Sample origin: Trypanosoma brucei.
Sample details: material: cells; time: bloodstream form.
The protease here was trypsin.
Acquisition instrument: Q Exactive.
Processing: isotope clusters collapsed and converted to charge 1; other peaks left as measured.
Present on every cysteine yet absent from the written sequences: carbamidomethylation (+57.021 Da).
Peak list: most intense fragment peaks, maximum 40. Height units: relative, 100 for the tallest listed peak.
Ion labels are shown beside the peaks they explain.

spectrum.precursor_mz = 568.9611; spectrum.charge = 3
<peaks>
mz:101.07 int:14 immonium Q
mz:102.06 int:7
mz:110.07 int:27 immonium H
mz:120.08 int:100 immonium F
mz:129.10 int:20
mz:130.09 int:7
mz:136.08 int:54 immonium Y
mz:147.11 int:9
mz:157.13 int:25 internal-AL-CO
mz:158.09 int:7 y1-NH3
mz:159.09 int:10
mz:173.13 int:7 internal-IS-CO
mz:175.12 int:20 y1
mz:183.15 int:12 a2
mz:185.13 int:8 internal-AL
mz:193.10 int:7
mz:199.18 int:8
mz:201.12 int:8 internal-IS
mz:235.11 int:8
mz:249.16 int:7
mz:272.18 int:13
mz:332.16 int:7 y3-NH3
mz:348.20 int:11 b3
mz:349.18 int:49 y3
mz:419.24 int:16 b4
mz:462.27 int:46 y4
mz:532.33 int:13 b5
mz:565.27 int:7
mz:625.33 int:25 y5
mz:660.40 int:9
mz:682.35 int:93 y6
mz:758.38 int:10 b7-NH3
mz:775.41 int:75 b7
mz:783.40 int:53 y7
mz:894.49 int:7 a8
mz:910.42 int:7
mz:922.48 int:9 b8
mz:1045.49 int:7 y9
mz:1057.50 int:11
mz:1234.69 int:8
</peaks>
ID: PLHALQDFTGYISSR
Reliability: 99%
Modified residues: none
Error: -1.0 ppm
Observed mass: 1703.861 Da
Residues whose order the peaks leave open: P1-H3